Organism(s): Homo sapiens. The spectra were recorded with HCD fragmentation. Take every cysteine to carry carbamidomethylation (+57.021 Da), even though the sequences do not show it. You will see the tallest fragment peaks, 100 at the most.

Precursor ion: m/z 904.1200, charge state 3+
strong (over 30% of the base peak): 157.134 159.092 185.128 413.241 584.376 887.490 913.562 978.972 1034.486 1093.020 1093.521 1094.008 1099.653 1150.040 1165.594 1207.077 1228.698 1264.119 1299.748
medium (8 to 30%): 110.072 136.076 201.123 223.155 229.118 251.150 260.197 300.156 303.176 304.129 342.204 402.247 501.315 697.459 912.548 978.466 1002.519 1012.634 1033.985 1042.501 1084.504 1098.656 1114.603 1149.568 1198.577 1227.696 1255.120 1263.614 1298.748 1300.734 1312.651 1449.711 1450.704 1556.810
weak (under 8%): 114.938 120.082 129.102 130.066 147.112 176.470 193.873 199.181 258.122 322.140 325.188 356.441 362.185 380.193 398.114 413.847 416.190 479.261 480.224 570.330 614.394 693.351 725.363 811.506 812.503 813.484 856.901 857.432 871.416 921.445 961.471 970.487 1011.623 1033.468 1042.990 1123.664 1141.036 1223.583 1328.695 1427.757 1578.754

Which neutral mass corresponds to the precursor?
2709.338 Da, i.e. (m/z − 1.00728) × 3.

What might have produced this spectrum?
AILDLTQNTYQHFYDGSEIVVAGR (confidence 0.99)

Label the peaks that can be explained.
157.134: a2
1093.521: y19²⁺ M+1
185.128: b2
1093.020: y19²⁺
1264.119: y22²⁺ M+1
1165.594: y11
978.972: y17²⁺ M+1
1207.077: y21²⁺
1034.486: y18-NH3²⁺ M+1
887.490: y9
413.241: b4
1149.568: y20²⁺
978.466: y17²⁺
1002.519: y10
1263.614: y22²⁺
1312.651: y12
1450.704: y13 M+1
1449.711: y13
1084.504: y19-NH3²⁺
110.072: imm. H
1033.985: y18-NH3²⁺
1198.577: y21-NH3²⁺
136.076: imm. Y
342.204: internal-ILD
303.176: y3
501.315: y5
1255.120: y22-NH3²⁺
402.247: y4
1042.501: y18²⁺
725.363: y13²⁺
921.445: y16²⁺
614.394: y6
120.082: imm. F
1141.036: y20-NH3²⁺
Another precursor seems to contribute: YSAWAESVTNLPQVIK, 2+, precursor 903.48. Ions: y1 147.112, y2 260.197, b3 322.140, y5 584.376, y6 697.459, y7 811.506, y8 912.548, y9 1011.623, y10 1098.656, y11 1227.696